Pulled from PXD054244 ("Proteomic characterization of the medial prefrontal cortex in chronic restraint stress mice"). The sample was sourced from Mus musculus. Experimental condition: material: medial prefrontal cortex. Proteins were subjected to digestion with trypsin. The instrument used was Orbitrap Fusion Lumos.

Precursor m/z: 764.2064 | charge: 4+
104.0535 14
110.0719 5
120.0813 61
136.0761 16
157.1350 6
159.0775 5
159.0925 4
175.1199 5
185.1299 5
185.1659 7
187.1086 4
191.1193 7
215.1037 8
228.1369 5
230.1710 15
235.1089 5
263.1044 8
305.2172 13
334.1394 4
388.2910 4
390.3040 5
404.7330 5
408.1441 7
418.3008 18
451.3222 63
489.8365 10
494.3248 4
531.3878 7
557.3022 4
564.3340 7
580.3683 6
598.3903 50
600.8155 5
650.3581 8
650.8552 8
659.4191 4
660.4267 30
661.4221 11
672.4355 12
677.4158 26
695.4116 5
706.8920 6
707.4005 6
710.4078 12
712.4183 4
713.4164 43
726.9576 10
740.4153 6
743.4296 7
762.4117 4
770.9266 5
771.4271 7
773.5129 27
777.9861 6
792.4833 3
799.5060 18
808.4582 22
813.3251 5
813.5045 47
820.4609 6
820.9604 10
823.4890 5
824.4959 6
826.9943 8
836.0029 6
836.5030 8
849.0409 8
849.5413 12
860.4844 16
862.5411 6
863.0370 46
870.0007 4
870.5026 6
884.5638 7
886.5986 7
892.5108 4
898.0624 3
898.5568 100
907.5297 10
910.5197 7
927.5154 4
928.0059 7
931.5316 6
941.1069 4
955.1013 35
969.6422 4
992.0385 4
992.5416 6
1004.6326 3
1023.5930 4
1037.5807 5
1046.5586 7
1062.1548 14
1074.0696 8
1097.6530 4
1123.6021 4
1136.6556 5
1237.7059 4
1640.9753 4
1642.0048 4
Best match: [TMTpro]-ILELLTVTRPNAVALVDAFDFK[TMTpro] 99%
Modified residues: a TMTpro tag on the N-terminus and a TMTpro tag on K22 | Precursor mass error: +4.7 ppm | Matched intensity: 58%
Identified fragments: immonium F (120.0813) | internal AL-CO (157.1350) | internal AL (185.1299) | internal VD-CO (187.1086) | internal VD (215.1037) | internal FD-CO (235.1089) | internal FD (263.1044) | tag ion (305.2172) | internal DAF (334.1394) | a1 (390.3040) | b1 (418.3008) | y1 (451.3222) | b2 (531.3878) | y2 (598.3903) | b3 (660.4267) | b9++ (672.4355) | y3-H2O (695.4116) | y3 (713.4164) | b4 (773.5129) | b11++ (777.9861) | b12++ (813.5045) | y4 (860.4844) | b13++ (863.0370) | b5 (886.5986) | b14++ (898.5568) | y5 (931.5316) | b15++ (955.1013) | b6-H2O (969.6422) | b16++ (1004.6326) | y6 (1046.5586) | b17++ (1062.1548) | b18++ (1097.6530)